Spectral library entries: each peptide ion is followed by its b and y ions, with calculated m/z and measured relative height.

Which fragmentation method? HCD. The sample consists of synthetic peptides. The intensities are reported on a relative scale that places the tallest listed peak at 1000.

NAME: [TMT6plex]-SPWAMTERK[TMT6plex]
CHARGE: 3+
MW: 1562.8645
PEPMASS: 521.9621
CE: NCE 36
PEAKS
1150.624 | 50 <y7>
1032.502 | 70 <b7>
964.545 | 80 <y6>
903.460 | 50 <b6>
893.508 | 40 <y5>
802.412 | 170 <b5>
671.371 | 670 <b4>
624.342 | 1000 <y8^2+>
600.334 | 280 <b3>
594.805 | 90 <b8^2+>
575.816 | 80 <y7^2+>
482.776 | 50 <y6^2+>
447.257 | 40 <y5^2+>
376.276 | 280 <y1>
317.202 | 360 <b1>
266.692 | 160 <y2^2+>

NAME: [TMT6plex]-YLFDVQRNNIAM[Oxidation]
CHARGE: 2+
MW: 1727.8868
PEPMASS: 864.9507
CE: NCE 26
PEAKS
1563.848 | 87 <b11>
1492.811 | 87 <b10>
1379.727 | 43 <b9>
1336.668 | 261 <y11>
1223.584 | 261 <y10>
1076.515 | 174 <y9>
995.540 | 87 <b6>
961.488 | 652 <y8>
867.481 | 174 <b5>
862.420 | 87 <y7>
782.428 | 1000 <b11^2+>
768.413 | 1000 <b4>
746.909 | 652 <b10^2+>
734.361 | 87 <y6>
690.367 | 174 <b9^2+>
653.386 | 130 <b3>
633.346 | 43 <b8^2+>
506.318 | 261 <b2>
393.234 | 217 <b1>
237.090 | 130 <y2>
166.053 | 87 <y1>

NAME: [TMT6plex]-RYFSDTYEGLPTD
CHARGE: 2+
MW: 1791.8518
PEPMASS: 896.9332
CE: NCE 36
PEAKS
1461.721 | 130 <b10>
1348.637 | 340 <b9>
1291.616 | 110 <b8>
1162.573 | 40 <b7>
999.510 | 50 <b6>
898.462 | 330 <b5>
783.435 | 20 <b4>
779.891 | 20 <b11^2+>
731.364 | 180 <b10^2+>
696.403 | 20 <b3>
674.822 | 990 <b9^2+>
646.311 | 380 <b8^2+>
581.790 | 130 <b7^2+>
549.335 | 10 <b2>
500.258 | 110 <b6^2+>
445.229 | 30 <y4>
386.271 | 70 <b1>
332.145 | 1000 <y3>
235.092 | 390 <y2>

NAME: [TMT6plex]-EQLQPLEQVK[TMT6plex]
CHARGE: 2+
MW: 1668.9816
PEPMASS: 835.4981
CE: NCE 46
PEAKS
942.582 | 40 <y6>
938.551 | 10 <b6>
845.529 | 20 <y5>
825.467 | 20 <b5>
732.445 | 40 <y4>
728.414 | 210 <b4>
603.403 | 60 <y3>
600.355 | 290 <b3>
487.271 | 1000 <b2>
475.344 | 120 <y2>
376.276 | 250 <y1>
359.213 | 850 <b1>

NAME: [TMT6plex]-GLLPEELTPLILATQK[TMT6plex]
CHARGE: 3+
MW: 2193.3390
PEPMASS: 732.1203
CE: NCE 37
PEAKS
1405.850 | 20 <b11>
1292.766 | 120 <b10>
1213.772 | 20 <y9>
1112.724 | 320 <y8>
1082.630 | 710 <b8>
1015.671 | 50 <y7>
981.582 | 370 <b7>
954.585 | 20 <y15^2+>
902.587 | 190 <y6>
868.498 | 920 <b6>
841.500 | 30 <y13^2+>
789.503 | 620 <y5>
739.455 | 370 <b5>
676.419 | 810 <y4>
610.413 | 10 <b4>
605.382 | 840 <y3>
556.866 | 20 <y8^2+>
513.360 | 1000 <b3>
508.339 | 30 <y7^2+>
504.334 | 450 <y2>
400.276 | 180 <b2>
376.276 | 530 <y1>
303.195 | 20 <y3^2+>
287.192 | 20 <b1>
252.671 | 10 <y2^2+>

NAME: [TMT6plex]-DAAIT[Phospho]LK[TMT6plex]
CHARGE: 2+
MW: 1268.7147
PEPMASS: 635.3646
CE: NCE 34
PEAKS
925.532 | 100 <y6>
600.355 | 530 <b4>
489.360 | 1000 <y2>
487.271 | 680 <b3>
416.234 | 390 <b2>
376.276 | 860 <y1>
345.197 | 630 <b1>

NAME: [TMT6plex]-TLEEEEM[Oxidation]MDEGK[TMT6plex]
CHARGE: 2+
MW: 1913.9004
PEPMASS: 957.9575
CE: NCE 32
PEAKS
1584.697 | 40 <y11>
1539.639 | 20 <b11>
1482.618 | 60 <b10>
1471.613 | 50 <y10>
1353.575 | 150 <b9>
1342.570 | 70 <y9>
1238.548 | 30 <b8>
1213.528 | 70 <y8>
1107.508 | 40 <b7>
1084.485 | 70 <y7>
960.472 | 500 <b6>
955.443 | 100 <y6>
831.430 | 430 <b5>
808.407 | 140 <y5>
702.387 | 410 <b4>
677.367 | 260 <y4>
573.345 | 570 <b3>
562.340 | 1000 <y3>
444.302 | 360 <b2>
433.297 | 690 <y2>
376.276 | 260 <y1>
331.218 | 490 <b1>